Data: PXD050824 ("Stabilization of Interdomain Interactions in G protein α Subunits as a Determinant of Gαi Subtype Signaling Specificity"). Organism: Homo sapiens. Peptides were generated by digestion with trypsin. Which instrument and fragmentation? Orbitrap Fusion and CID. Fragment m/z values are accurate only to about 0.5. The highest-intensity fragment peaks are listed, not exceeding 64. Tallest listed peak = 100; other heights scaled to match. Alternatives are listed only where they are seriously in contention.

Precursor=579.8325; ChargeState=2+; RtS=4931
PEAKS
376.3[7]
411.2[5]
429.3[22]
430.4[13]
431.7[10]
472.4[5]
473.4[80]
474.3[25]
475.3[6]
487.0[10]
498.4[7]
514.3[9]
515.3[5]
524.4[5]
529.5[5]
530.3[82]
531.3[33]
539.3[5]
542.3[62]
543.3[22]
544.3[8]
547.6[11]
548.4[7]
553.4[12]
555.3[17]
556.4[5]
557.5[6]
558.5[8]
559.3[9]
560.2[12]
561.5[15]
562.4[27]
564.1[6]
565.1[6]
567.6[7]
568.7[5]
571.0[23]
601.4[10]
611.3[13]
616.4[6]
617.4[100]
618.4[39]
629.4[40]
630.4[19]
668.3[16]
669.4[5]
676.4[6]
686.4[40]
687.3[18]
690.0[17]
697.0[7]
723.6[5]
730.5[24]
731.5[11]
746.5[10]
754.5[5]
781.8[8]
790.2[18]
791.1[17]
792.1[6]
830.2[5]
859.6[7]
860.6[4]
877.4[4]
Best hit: ADIEISGPK(+229.16) (99%)
Modifications: a TMT 6/10/11-plex tag on K9 | Theoretical neutral mass: 1157.6495 Da | Mass error: +0.8 ppm | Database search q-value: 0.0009 | Protein: Neuroblast differentiation-associated protein AHNAK (AHNAK, Q09666) | Position in protein: 4343-4351 | Residues the ladder does not order: A1-D2
Identified fragments:
617.4,y4
530.3,y3
473.4,y2
542.3,b5
629.4,b6
686.4,b7
618.4,y4 isotope
531.3,y3 isotope
474.3,y2 isotope
730.5,y5
571.0,precursor-H2O 2+
543.3,b5 isotope
429.3,b4
630.4,b6 isotope
687.3,b7 isotope
668.3,b7-H2O
611.3,b6-H2O
731.5,y5 isotope
601.4,a6
487.0,y7 2+
514.3,a5
376.3,y1
859.6,y6
669.4,b7-H2O isotope
524.4,b5-H2O
411.2,b4-H2O
860.6,y6 isotope